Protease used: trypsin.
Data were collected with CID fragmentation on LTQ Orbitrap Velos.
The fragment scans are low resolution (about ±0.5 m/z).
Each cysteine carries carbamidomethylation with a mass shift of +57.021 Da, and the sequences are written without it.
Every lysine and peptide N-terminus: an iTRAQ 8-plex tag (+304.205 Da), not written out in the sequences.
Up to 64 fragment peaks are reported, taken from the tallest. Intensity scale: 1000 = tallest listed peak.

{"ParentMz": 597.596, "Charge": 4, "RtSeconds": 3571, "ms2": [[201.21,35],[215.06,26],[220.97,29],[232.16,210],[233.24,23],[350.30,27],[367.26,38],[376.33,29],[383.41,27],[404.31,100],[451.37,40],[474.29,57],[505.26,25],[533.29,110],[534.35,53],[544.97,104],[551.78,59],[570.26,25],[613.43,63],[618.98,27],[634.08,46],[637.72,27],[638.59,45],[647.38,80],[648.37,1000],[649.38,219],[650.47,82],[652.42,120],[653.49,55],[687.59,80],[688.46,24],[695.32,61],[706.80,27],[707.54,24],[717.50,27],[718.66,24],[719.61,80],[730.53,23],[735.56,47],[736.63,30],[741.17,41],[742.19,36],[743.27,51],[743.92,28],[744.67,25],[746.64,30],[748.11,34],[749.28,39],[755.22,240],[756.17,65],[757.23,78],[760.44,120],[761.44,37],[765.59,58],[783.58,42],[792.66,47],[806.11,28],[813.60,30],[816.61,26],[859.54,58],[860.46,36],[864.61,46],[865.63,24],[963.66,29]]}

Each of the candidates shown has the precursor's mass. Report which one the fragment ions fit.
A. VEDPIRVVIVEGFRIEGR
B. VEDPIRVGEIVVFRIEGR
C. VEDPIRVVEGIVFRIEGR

Result: B, VEDPIRVGEIVVFRIEGR.

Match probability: 99%
Marked peaks:
232.16 → y2
376.33 → a1
404.31 → b1
474.29 → y4
533.29 → b2
534.35 → b2 iso1
544.97 → y9++
648.37 → b3
649.38 → b3 iso1
719.61 → b16+++
760.44 → y6-NH3
761.44 → y6-NH3 iso1
765.59 → y13++
806.11 → b12++
859.54 → y7-NH3
860.46 → y7-NH3 iso1